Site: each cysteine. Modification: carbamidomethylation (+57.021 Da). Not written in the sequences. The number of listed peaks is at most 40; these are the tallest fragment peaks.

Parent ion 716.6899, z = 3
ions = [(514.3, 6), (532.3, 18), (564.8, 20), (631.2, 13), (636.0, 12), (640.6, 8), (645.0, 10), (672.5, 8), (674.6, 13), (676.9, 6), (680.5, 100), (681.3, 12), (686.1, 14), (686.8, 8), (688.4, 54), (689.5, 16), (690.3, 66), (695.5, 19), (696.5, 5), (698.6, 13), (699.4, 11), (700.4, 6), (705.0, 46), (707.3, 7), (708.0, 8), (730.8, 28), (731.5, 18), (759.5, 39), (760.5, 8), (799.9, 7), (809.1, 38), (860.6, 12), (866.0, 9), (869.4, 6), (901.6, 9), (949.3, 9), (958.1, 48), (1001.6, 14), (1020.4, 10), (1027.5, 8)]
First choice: DLRPCLNSATCTAGVNALSK, 99%
Modified residues: only the fixed ones | Chemical formula: C87H150N28O31S2 | Monoisotopic mass: 2147.0463 Da | Precursor mass error: +0.7 ppm | Share of listed intensity explained: 52% | Bonds covered: 12 of 19 | From protein: Fibropellin-1 (CGI_10027449, K1QDS6) | Protein positions: 2641-2660 | Species: Magallana gigas | Stretches of unproven order: D1-N7, S8-A9
Assignments: 532.3 = y5; 631.2 = y6; 688.4 = y7; 860.6 = y9; 1020.4 = y10; 869.4 = b7; 1027.5 = b9; 564.8 = b10²⁺; 645.0 = b11²⁺; 695.5 = b12²⁺; 730.8 = b13²⁺; 809.1 = b15²⁺; 866.0 = b16²⁺; 901.6 = b17²⁺; 958.1 = b18²⁺; 1001.6 = b19²⁺; 636.0 = b11-H2O²⁺; 799.9 = b15-H2O²⁺; 640.6 = y13²⁺ or y18³⁺; 759.5 = y8 or b14²⁺; 689.5 = y7 M+1

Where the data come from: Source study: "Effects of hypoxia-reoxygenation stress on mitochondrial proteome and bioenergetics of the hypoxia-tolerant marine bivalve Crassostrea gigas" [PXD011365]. Species of origin: Magallana gigas. Recorded for this sample: material: gill mitochondria; extract: phosphoprotein-enriched mitochondrial proteins. Peptides were produced with trypsin as the protease. Low-resolution MS/MS; allow 0.5 m/z on fragment masses.